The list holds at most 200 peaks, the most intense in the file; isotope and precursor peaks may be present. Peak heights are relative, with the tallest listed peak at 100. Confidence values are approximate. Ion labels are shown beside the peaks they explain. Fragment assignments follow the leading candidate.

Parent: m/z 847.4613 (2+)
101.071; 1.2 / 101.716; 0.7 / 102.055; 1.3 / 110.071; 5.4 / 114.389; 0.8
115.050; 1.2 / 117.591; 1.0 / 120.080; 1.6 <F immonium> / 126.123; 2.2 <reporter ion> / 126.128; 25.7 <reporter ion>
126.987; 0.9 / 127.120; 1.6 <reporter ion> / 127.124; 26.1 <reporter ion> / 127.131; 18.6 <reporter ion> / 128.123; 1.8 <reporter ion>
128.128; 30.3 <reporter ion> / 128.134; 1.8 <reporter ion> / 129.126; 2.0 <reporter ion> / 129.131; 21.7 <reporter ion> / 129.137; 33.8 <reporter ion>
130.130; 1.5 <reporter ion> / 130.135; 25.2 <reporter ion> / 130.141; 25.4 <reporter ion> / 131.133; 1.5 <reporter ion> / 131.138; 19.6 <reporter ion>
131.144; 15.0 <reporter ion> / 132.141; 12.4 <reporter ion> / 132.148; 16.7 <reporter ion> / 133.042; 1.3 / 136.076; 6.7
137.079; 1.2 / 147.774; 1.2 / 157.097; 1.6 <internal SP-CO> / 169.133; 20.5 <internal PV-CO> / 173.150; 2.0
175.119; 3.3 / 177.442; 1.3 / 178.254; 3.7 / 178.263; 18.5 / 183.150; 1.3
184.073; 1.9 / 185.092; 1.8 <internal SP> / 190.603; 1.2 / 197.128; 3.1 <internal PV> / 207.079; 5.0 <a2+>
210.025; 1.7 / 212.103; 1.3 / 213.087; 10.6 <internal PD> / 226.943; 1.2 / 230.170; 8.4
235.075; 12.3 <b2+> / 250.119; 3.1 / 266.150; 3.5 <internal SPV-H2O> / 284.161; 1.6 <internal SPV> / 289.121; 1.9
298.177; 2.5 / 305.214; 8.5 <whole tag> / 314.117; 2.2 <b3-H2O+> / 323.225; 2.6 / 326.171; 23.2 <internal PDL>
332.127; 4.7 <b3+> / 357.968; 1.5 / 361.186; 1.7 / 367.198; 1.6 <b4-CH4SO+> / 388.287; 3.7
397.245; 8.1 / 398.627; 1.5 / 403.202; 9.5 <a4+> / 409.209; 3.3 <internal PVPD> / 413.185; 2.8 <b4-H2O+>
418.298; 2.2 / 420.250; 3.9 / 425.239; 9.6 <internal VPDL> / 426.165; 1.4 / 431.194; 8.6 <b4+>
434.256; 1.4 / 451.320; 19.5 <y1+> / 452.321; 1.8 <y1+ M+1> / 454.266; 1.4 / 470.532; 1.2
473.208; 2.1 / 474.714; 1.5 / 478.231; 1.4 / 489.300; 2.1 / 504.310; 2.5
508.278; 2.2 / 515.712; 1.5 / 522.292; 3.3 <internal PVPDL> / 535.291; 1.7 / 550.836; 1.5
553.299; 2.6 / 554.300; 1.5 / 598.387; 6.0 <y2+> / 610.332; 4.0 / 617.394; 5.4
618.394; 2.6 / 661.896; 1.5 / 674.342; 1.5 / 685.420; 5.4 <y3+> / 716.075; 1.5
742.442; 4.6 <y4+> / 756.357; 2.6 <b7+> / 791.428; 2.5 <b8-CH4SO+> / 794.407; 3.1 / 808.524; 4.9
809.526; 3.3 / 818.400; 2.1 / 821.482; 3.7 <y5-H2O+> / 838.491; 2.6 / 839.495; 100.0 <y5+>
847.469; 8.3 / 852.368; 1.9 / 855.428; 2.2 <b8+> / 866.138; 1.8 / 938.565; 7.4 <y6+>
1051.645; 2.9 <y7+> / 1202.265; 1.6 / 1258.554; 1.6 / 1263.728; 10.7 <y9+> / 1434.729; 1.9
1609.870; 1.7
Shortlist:
* M(ox)SPVPDLVPGSFK(tmtpro) (99%)
PTMs: oxidation on M1 and a TMTpro tag on K13
Calculated mass: 1692.9081 Da
Intensity explained: 77%
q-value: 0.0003
Measured neutral mass: 1692.908 Da

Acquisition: The sample comes from Mus musculus. Recorded for this sample: material: heart. Protease for the digest: trypsin. Instrument and fragmentation method: Orbitrap Fusion Lumos, HCD.